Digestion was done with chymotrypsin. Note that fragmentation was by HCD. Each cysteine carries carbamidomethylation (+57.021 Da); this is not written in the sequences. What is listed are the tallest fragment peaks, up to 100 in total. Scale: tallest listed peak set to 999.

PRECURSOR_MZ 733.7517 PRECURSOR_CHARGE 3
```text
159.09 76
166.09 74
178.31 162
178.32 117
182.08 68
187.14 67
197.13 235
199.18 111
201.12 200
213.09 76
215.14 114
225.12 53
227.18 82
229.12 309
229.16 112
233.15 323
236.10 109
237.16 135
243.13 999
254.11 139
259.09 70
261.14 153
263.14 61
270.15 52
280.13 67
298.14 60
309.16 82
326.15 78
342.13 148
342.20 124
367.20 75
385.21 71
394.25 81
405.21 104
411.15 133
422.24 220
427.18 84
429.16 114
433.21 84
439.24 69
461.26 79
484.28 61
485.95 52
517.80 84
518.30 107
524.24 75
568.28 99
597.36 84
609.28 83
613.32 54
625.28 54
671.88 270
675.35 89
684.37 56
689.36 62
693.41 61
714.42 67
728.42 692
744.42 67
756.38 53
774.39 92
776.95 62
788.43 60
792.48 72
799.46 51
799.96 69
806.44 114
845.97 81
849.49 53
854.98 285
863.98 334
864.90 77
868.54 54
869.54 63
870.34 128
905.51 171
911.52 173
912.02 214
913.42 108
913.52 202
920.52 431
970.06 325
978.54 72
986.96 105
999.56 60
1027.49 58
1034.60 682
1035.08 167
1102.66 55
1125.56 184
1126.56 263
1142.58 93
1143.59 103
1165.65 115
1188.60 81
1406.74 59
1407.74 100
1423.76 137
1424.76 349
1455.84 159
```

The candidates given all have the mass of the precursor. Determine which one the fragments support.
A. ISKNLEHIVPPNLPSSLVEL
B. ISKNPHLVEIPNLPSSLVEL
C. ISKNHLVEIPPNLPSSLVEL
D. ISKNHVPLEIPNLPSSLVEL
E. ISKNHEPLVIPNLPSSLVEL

C, ISKNHLVEIPPNLPSSLVEL. For the b and y ions, the match counts are 13 for A, 10 for B, 16 for C, 10 for D and 10 for E.

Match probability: 0.99
Peak labels: {"243.13": "y2-H2O", "728.42": "b13++", "1034.60": "b9", "920.52": "b17++", "863.98": "b16++", "970.06": "b18++", "229.12": "VE internal", "854.98": "b16-H2O++", "671.88": "b12++", "422.24": "IPPN internal", "912.02": "b17-NH3++", "201.12": "b2", "911.52": "b17-H2O++", "1035.08": "y19-NH3++", "1455.84": "b13", "261.14": "y2", "342.20": "y3-H2O", "1165.65": "y11", "518.30": "b9++ isotope", "517.80": "b9++", "309.16": "PPN internal", "461.26": "b8++", "792.48": "b7", "385.21": "LPSS internal", "744.42": "y7", "776.95": "b14++", "484.28": "PSSLV internal", "693.41": "b6", "613.32": "PSSLVE internal"}